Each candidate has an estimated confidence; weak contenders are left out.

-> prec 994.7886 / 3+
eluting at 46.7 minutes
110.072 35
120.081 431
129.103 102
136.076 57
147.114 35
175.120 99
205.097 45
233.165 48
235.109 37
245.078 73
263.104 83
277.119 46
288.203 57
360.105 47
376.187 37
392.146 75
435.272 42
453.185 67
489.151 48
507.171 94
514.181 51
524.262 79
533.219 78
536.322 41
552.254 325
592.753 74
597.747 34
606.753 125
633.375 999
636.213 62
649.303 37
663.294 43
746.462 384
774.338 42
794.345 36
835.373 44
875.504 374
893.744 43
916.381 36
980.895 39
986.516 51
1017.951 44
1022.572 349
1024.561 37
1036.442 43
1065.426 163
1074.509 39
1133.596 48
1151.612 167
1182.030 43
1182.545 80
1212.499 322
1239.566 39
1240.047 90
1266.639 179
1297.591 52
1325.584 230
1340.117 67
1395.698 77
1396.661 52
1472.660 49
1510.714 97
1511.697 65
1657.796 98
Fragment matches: 633.38 is y5, 120.08 is immonium F, 746.46 is y6, 875.50 is y7, 1022.57 is y8, 552.25 is b6, 1212.50 is b12, 1325.58 is b13, 1266.64 is y10, 1151.61 is y9, 1065.43 is b11, 606.75 is b12++, 175.12 is y1, 1657.80 is y13, 1510.71 is y12, 263.10 is internal DF, 524.26 is a6, 533.22 is b11++, 1395.70 is y11, 392.15 is internal FDE, 245.08 is internal ED, 453.19 is b5, 288.20 is y2, 1297.59 is a13, 514.18 is internal PGEDD, 1472.66 is b14, 489.15 is internal DEDE, 1133.60 is y9-H2O, 360.11 is internal EDD, 277.12 is internal EF, 835.37 is b9, 663.29 is b13++, 435.27 is y3, 536.32 is y4, 980.90 is b18++, 1074.51 is y17++, 376.19 is internal DFI, 649.30 is b7, 235.11 is internal DF-CO, 916.38 is b17++, 794.35 is b15++, 110.07 is immonium H, 597.75 is b12-H2O++
Best hit: SNGGHVPGEDDFIFDEDEFELPTFIR, 0.99
Chemical formula: C134H188N32O46 | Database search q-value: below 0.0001 | From protein: Cell division protein FtsZ (ftsZ, Q728V3) | Protein's organism: Nitratidesulfovibrio vulgaris | Neutral mass: 2981.344 Da | Order not fixed by the main ion series: S1-H5, G8-E9

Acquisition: The study covers Nitratidesulfovibrio vulgaris str. Hildenborough and Methanococcus maripaludis S2. Stationary-phase cells pelleted, washed, sonicated in Tris; 100 µg protein reduced, alkylated and trypsin-digested by protein aggregation capture; peptides analysed by EASY nanoLC1000 with Orbitrap Exploris 480 MS/MS, label-free. The protease used was trypsin. The measurements used Orbitrap Exploris 480 as the mass spectrometer and HCD for fragmentation.